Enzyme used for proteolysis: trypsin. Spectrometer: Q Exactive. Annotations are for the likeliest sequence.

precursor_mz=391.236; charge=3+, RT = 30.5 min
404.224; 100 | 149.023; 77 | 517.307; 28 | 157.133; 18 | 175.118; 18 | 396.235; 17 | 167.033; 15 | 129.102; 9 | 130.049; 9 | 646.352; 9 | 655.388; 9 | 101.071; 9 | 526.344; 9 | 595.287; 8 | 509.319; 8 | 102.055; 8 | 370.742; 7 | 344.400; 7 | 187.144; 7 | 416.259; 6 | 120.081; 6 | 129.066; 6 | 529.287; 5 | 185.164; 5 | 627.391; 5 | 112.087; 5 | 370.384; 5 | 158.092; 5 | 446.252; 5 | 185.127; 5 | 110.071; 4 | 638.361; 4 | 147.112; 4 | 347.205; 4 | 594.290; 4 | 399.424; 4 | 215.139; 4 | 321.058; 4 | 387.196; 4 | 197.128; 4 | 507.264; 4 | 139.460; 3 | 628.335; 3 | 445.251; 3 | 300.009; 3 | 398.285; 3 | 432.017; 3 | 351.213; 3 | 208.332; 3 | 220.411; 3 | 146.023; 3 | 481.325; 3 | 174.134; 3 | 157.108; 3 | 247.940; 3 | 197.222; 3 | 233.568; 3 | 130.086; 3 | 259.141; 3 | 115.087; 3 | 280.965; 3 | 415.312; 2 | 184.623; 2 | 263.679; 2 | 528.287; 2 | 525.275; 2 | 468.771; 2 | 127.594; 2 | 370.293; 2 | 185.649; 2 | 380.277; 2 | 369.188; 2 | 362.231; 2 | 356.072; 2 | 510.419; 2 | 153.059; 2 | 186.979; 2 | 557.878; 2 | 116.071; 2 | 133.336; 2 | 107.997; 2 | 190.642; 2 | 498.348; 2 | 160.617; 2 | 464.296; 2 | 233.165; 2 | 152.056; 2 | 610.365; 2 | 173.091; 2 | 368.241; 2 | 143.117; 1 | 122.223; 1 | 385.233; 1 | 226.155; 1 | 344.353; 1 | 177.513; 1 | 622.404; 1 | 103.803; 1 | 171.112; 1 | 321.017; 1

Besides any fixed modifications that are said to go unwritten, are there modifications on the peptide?
No modification to report.

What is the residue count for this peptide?
It contains 10 residues.

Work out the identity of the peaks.
175.118 = y1 +R, 347.205 = y3 +AT, 404.224 = y4 +G, 517.307 = y5 +L, 646.352 = y6 +E, 398.285 = b3 +RKL, 526.344 = b4 +Q, 263.679 = b4²⁺, 655.388 = b5 +E, 157.108 = y1-H2O, 158.092 = y1-NH3, 259.141 = y2-NH3, 387.196 = y4-NH3, 628.335 = y6-H2O, 380.277 = b3-H2O, 190.642 = b3-H2O²⁺, 509.319 = b4-NH3, 638.361 = b5-NH3, 370.293 = a3, 498.348 = a4, 627.391 = a5, 385.233 = precursor-H2O³⁺, 101.071 = imm(Q), 102.055 = imm(E), 112.087 = imm(R-NH3)

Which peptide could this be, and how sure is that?
RKLQELGATR
P(correct): 99%
Lower-ranked matches: nothing close

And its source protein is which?
Large ribosomal subunit protein uL18 (rplR, P0C020, Escherichia coli), residues 16 to 25.

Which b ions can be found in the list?
b3, b4 and b5.

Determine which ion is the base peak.
m/z 404.224 is y4: the last 4 residues (GATR), charge 1+.